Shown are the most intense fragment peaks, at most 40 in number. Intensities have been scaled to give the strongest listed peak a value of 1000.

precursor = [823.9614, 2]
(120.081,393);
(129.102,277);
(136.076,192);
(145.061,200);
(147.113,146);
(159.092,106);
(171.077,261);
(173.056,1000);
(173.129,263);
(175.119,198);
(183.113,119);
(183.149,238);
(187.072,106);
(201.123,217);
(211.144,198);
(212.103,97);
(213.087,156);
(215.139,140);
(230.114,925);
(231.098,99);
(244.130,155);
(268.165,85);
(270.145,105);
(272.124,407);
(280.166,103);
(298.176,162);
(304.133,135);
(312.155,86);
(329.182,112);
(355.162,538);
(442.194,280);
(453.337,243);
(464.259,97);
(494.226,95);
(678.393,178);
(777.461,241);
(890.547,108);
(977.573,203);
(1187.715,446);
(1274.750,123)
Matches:
  (carb)-EVTSPLSLVITAFAR (90%)
Mass error: +2.6 ppm
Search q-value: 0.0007
Measured neutral mass: 1645.908 Da
Stretches of unproven order: P5-L6, I10-T11, A12-A14
Fragment assignments: 120.081 -> F immonium; 145.061 -> a1; 173.056 -> b1; 173.129 -> VT-CO internal; 175.119 -> y1; 183.113 -> VT-H2O internal; 183.149 -> PL-CO internal; 201.123 -> VT internal; 211.144 -> PL internal; 215.139 -> IT internal; 244.130 -> a2; 272.124 -> b2; 280.166 -> SPL-H2O internal; 298.176 -> SPL internal; 355.162 -> b3-H2O; 442.194 -> b4-H2O; 464.259 -> y4; 678.393 -> y6; 777.461 -> y7; 890.547 -> y8; 977.573 -> y9; 1187.715 -> y11; 1274.750 -> y12

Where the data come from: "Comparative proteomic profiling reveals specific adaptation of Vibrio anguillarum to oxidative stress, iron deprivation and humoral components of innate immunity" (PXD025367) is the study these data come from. Sample from Vibrio anguillarum. The proteins were cleaved with trypsin. Measured on Q Exactive (HCD).